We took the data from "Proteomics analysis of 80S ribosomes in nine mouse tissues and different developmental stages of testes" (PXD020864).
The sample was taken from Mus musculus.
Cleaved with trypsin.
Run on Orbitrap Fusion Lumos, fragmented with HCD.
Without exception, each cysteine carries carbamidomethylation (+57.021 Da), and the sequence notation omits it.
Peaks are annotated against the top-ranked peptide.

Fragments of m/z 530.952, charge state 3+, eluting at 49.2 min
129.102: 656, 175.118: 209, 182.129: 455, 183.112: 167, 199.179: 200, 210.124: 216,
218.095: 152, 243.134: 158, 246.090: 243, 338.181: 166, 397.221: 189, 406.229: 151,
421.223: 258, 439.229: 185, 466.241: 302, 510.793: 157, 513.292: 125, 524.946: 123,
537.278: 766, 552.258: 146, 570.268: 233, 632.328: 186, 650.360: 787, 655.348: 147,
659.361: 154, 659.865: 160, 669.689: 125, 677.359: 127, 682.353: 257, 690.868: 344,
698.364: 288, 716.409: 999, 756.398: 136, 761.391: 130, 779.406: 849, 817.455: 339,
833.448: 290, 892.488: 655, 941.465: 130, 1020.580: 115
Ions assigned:
175.118,y_1
183.112,a_2
243.134,internal-LE
338.181,y_2
466.241,y_3
510.793,y_8 2+
524.946,precursor-H2O 3+
537.278,y_4
650.360,y_5
655.348,y_11 2+
682.353,y_12-NH3 2+
690.868,y_12 2+
761.391,y_6-H2O
779.406,y_6
892.488,y_7
941.465,b_9
1020.580,y_8
Candidate: [Gln->pyro-Glu]-QVAGTMKLELAQYR - 0.90
Mods: cyclisation to pyroglutamate on the N-terminus; Explained intensity: 48%; Bond coverage: 10 of 13; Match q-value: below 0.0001; Protein match: ATP synthase F(1) complex subunit alpha, mitochondrial (Atp5f1a, Q03265); Position in protein: 428-441; Taxon: Mus musculus; Order taken from the database: Q1-V2, G4-M6